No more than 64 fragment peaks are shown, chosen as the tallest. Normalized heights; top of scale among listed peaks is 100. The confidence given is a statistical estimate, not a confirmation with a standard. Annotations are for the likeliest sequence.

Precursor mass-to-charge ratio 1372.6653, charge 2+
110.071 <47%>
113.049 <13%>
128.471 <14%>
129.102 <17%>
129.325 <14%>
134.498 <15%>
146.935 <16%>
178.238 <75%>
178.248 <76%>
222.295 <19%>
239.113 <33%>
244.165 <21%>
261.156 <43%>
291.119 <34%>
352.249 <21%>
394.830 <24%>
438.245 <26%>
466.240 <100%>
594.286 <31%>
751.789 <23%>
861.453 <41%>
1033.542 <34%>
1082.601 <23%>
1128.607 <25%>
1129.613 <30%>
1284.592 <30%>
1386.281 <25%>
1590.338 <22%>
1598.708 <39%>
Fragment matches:
466.240  b4
110.071  immonium H
261.156  y2
861.453  b8
1598.708  y14
1033.542  b10
239.113  b2
594.286  y5
1129.613  b11-H2O isotope
1284.592  y11
438.245  a4
1128.607  b11-H2O
129.102  y1-H2O
Leading candidate: HTNLPANLATIGQETFAENQFADNK
Probability: 90%
Could also be: none close
Mods: none
Elemental formula: C119H182N34O41
Monoisotopic mass: 2743.3202 Da
Intensity explained: 53%
Bonds covered: 8 of 24
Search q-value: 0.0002
Precursor neutral mass: 2743.316 Da
Stretches of unproven order: H1-T2, N3-L4, P5-L8, A9-T10, G12-E14, T15-Q20, F21-D23, N24-K25

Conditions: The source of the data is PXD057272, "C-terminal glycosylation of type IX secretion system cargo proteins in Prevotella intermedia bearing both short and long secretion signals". The biological material was derived from Prevotella intermedia ATCC 25611 = DSM 20706. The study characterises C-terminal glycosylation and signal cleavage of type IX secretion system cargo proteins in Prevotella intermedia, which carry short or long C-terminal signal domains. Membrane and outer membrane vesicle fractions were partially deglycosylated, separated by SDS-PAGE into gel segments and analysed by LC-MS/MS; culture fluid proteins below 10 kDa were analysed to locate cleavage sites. Recorded for this sample: strain: ATCC 25611; medium: brain-heart infusion and tryptic soy broth with hemin, vitamin K and cysteine; time: 24 h growth. Enzymatic digestion was performed using trypsin. Instrument used: Orbitrap Fusion Lumos. Fragmentation used: HCD.